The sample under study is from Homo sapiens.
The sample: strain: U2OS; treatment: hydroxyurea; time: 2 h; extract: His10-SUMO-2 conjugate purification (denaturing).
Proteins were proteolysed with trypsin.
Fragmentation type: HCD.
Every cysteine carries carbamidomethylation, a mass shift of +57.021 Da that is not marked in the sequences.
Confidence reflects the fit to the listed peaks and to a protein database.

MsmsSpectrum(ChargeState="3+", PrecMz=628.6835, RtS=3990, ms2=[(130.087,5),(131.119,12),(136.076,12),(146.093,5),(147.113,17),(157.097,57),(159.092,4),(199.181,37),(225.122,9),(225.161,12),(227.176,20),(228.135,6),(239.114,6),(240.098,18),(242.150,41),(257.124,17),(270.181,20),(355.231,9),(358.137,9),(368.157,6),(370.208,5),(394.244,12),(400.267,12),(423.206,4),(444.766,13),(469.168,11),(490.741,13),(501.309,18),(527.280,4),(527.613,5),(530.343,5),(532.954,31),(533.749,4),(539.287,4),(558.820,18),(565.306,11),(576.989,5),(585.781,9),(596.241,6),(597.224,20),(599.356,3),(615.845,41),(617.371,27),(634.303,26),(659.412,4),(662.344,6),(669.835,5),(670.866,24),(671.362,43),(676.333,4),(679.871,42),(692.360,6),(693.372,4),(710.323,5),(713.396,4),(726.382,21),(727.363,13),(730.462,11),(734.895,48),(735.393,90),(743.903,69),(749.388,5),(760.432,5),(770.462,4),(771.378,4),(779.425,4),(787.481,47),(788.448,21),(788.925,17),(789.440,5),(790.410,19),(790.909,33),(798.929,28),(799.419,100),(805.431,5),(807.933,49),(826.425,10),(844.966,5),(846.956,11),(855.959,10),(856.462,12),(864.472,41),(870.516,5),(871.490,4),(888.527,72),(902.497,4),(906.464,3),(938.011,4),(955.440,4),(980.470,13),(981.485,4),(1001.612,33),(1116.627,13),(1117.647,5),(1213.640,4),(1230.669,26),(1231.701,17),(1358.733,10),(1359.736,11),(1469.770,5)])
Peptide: (carb)-LLQQQNDITGLSRQVK
Reliability: confident
Modified residues: carbamylation on the N-terminus
Chemical formula: C79H138N26O27
Error: +3.3 ppm
Bonds covered: 13 of 15
Protein: E3 ubiquitin-protein ligase TRIM33 (TRIM33, Q9UPN9)
Neutral mass: 1883.029 Da
Order taken from the database: R13-V15
Peak assignments: 130.087 is y1-NH3, 147.113 is y1, 157.097 is b1, 228.135 is int. QV, 242.150 is int. LQ, 257.124 is int. QQ, 270.181 is b2, 358.137 is int. QND, 370.208 is int. LQQ, 394.244 is y7^2, 444.766 is y8^2, 501.309 is y9^2, 530.343 is y4, 558.820 is y10^2, 599.356 is y5-H2O, 615.845 is y11^2, 617.371 is y5, 670.866 is y12-H2O^2, 671.362 is y12-NH3^2, 679.871 is y12^2, 730.462 is y6, 734.895 is y13-H2O^2, 735.393 is y13-NH3^2, 743.903 is y13^2, 787.481 is y7, 798.929 is y14-H2O^2, 799.419 is y14-NH3^2, 807.933 is y14^2, 855.959 is y15-NH3^2, 856.462 is y15-NH3^2 isotope, 864.472 is y15^2, 870.516 is y8-H2O, 871.490 is y8-NH3, 888.527 is y8, 1001.612 is y9, 1116.627 is y10, 1230.669 is y11, 1358.733 is y12, 1359.736 is y12 isotope, 1469.770 is y13-NH3